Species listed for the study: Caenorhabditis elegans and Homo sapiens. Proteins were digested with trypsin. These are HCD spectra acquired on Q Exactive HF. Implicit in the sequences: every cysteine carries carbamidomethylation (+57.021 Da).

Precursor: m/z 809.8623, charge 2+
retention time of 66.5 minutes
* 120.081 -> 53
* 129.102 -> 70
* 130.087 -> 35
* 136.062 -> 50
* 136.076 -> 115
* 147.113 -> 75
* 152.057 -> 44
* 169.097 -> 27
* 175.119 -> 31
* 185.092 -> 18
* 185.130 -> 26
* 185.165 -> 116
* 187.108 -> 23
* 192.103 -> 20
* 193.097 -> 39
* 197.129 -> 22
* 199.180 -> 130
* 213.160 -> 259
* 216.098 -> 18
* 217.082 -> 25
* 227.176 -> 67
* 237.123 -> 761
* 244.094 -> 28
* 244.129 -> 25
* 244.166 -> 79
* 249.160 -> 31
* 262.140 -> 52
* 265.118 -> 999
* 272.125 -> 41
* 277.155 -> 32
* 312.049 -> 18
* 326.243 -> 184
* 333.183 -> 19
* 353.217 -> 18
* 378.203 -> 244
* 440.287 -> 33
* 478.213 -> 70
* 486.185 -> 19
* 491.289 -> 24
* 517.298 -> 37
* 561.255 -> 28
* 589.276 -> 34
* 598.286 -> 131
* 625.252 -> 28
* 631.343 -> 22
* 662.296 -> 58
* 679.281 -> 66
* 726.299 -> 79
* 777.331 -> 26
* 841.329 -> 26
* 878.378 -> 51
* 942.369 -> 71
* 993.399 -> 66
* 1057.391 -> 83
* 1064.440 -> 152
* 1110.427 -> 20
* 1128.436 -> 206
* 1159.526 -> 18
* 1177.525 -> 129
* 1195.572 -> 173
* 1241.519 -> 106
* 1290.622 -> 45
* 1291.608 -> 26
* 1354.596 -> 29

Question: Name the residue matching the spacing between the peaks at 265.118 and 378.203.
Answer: Here the gap is 113.085, a match for leucine or isoleucine (L/I) with its residue mass of 113.084.

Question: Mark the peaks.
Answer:
y1 +K: 147.113
y2 +D: 262.140
y4 +SE: 478.213
y5 +M[+15.9949]: 625.252
y6 +T: 726.299
y7 +D: 841.329
y8 +T: 942.369
y9 +D: 1057.391
y10 +A: 1128.436
y11 +I: 1241.519
y12 +I: 1354.596
b2 +TY: 265.118
b3 +I: 378.203
b4 +I: 491.289
y1-H2O: 129.102
y1-NH3: 130.087
y2-H2O: 244.129
y5-CH4SO: 561.255
y6-CH4SO: 662.296
y7-CH4SO: 777.331
y8-CH4SO: 878.378
y9-CH4SO: 993.399
y10-CH4SO: 1064.440
y10-H2O: 1110.427
y11-CH4SO: 1177.525
a2: 237.123
int. IA: 185.130
int. II-CO: 199.180
int. DT: 217.082
int. II: 227.176
int. YI-CO: 249.160
int. YI: 277.155
imm(Y): 136.076

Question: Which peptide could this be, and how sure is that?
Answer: TYIIADTDTM[+15.9949]SEDK - confident
Looks chimeric with: LVLVPNSEHNPATTK (2+), giving b2 213.160, b3 326.243, y5 517.298, y6 631.343, y11 1195.572